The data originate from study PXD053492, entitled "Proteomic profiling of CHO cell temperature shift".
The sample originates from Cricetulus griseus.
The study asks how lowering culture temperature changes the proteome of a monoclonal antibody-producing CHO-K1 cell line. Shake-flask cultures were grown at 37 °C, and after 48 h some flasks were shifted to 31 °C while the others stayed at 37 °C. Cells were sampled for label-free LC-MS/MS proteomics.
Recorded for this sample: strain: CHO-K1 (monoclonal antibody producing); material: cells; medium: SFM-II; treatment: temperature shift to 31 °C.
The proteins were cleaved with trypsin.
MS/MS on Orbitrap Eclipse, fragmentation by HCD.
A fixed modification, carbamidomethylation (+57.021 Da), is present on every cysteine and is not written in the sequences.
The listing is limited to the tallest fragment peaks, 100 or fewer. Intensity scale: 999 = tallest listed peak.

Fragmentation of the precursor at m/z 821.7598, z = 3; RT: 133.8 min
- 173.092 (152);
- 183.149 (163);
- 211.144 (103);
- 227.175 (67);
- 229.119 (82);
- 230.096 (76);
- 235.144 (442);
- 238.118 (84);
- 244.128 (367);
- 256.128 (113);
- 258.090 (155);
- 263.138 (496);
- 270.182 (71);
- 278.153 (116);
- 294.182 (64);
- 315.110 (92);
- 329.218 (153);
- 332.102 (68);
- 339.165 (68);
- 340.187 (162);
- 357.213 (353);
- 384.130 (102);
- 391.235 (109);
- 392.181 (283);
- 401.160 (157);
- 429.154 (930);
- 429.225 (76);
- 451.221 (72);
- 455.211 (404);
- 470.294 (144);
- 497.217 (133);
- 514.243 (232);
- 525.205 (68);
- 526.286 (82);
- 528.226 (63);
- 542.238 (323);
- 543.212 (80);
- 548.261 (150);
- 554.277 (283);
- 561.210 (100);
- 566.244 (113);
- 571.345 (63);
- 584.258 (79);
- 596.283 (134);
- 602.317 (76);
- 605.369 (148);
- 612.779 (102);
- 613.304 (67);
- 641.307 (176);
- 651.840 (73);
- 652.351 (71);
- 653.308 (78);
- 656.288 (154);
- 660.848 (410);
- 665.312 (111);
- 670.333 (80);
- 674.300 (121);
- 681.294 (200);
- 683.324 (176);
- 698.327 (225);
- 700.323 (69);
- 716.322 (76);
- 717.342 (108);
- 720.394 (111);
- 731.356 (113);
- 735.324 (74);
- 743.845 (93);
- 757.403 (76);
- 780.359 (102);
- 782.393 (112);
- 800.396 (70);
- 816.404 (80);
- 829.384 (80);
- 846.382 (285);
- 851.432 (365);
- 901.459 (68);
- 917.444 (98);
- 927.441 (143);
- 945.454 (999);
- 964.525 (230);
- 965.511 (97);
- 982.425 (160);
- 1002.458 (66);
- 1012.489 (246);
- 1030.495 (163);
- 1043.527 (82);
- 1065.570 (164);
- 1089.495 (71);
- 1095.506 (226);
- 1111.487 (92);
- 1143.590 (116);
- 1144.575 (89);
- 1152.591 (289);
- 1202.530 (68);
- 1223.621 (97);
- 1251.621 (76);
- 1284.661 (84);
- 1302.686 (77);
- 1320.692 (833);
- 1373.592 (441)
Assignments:
  173.09 b(2)
  238.12 internal PAS-18
  244.13 b(3)
  256.13 internal PAS
  278.15 y(2)
  294.18 y(5)-18^2+
  329.22 a(4)
  340.19 internal EIP
  357.21 b(4)
  391.24 y(3)
  470.29 b(5)
  571.35 b(6)
  605.37 y(5)
  651.84 y(12)-18^2+
  660.85 y(12)^2+
  720.39 y(6)
  757.40 b(8)
  851.43 y(7)
  901.46 b(10)
  964.53 y(8)
  1012.49 b(11)-18
  1030.50 b(11)
  1065.57 y(9)
  1143.59 b(12)
  1152.59 y(10)
  1223.62 y(11)
  1302.69 y(12)-18
  1320.69 y(12)
Assignment: TAAIITADGSEIPASTLMDTLLMK, 0.99
Formula: C106H183N25O37S2; Monoisotopic mass: 2462.2648 Da; Matched intensity: 32%; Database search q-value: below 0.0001; Neutral mass: 2462.258 Da; Residues whose order the peaks leave open: T1-A2, A7-D8, G9-S10, T20-L21, M23-K24